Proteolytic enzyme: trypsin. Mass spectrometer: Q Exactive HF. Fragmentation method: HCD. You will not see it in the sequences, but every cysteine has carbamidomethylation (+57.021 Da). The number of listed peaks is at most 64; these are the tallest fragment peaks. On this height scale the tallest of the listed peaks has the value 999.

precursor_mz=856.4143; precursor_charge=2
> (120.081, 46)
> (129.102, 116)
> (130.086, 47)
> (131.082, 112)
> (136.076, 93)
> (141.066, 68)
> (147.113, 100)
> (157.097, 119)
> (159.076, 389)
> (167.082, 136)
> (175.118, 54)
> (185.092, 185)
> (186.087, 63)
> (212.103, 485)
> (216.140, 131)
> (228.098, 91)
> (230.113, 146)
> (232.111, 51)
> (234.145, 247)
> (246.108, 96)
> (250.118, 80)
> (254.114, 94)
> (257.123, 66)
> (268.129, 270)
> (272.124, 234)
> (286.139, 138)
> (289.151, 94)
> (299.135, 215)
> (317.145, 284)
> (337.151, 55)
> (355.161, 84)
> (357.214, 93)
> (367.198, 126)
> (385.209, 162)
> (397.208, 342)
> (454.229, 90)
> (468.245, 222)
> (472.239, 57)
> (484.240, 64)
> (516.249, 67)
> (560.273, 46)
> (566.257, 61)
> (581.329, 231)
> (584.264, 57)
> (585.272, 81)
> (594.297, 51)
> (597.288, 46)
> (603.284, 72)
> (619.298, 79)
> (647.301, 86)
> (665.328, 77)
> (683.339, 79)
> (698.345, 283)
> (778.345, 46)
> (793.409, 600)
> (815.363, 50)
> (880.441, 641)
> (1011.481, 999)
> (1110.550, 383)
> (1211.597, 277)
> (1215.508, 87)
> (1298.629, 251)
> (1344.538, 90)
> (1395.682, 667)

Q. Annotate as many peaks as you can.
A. 129.10 -> y1-H2O | 130.09 -> y1-NH3 | 131.08 -> a2 | 136.08 -> Imm-Y | 141.07 -> b2-H2O | 147.11 -> y1 | 157.10 -> SP-CO internal | 159.08 -> b2 | 167.08 -> SP-H2O internal | 185.09 -> SP internal | 212.10 -> b3-H2O | 228.10 -> SAS-H2O internal | 230.11 -> b3 | 234.15 -> y2 | 246.11 -> SAS internal | 254.11 -> SPS-H2O internal | 268.13 -> PST-H2O internal | 272.12 -> SPS internal | 286.14 -> PST internal | 289.15 -> a4 | 299.14 -> b4-H2O | 317.15 -> b4 | 385.21 -> PSTV internal | 397.21 -> y3 | 468.25 -> y4 | 516.25 -> PSTVM internal | 560.27 -> PDLAY internal | 581.33 -> y5 | 584.26 -> b7-H2O | 603.28 -> PSTVMS internal | 647.30 -> PDLAYS internal | 683.34 -> b8-H2O | 698.35 -> y13^2+ | 793.41 -> y7 | 880.44 -> y8 | 1011.48 -> y9 | 1110.55 -> y10 | 1211.60 -> y11 | 1298.63 -> y12 | 1395.68 -> y13

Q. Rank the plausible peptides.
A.
#1 ASASPSTVMSPDLAYSK, very strong

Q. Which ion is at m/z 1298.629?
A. m/z 1298.629 is assigned as y12, that is, the last 12 residues (STVMSPDLAYSK), charge 1+.

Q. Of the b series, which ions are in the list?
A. b2, b3 and b4.

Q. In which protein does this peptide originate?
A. Coiled-coil protein (QR46_1836, A0A132NVP5), residues 1248 to 1264.